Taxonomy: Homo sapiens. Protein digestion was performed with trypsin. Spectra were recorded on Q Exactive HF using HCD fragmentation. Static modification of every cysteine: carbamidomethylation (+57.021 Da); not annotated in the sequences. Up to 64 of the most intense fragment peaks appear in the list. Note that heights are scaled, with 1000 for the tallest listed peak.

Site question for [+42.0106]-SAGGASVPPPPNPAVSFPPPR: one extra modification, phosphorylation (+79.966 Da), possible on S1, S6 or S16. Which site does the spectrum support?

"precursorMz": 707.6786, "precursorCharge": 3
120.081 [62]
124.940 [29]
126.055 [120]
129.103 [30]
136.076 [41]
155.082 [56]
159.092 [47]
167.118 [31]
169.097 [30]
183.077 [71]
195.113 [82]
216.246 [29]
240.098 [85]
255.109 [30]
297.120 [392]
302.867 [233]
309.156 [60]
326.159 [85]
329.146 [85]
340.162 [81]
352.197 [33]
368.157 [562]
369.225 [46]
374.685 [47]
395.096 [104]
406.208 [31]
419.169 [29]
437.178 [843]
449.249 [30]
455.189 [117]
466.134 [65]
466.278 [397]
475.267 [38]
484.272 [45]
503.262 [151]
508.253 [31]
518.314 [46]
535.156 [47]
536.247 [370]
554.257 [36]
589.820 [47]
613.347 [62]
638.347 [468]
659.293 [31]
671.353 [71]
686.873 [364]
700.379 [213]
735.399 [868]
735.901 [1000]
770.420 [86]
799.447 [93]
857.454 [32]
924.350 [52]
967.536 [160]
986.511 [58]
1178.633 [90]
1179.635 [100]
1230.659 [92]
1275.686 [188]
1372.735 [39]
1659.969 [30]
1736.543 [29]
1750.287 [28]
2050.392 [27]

With the modification on S1 there is a fit to b4 at 395.096 and b5 at 466.134; with it on S6 there is not. Ion(s) y12++ at 638.347, y13++ at 686.873 and y14++ at 735.399: match for S1, no match for S16. The modification lies on S1, hence [+42.0106]-S[+79.9663]AGGASVPPPPNPAVSFPPPR.

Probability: 0.99
Fragment assignments: 120.08: Imm-F, 167.12: internal PP-CO, 169.10: internal PA, 183.08: b2-H3PO4, 195.11: internal PP, 240.10: b3-H3PO4, 297.12: b4-H3PO4, 309.16: internal PPN, 352.20: y3-NH3, 368.16: b5-H3PO4, 369.23: y3, 395.10: b4, 406.21: internal PPPN, 449.25: y4-NH3, 455.19: b6-H3PO4, 466.13: b5, 466.28: y4, 475.27: y9-H2O++, 484.27: y9++, 503.26: internal PPPPN, 535.16: b6-H2O, 554.26: b7-H3PO4, 589.82: y11++, 613.35: y5, 638.35: y12++, 686.87: y13++, 700.38: y6, 735.40: y14++, 735.90: y14++ iso1, 799.45: y7, 967.54: y9, 1178.63: y11, 1179.64: y11 iso1, 1275.69: y12, 1372.74: y13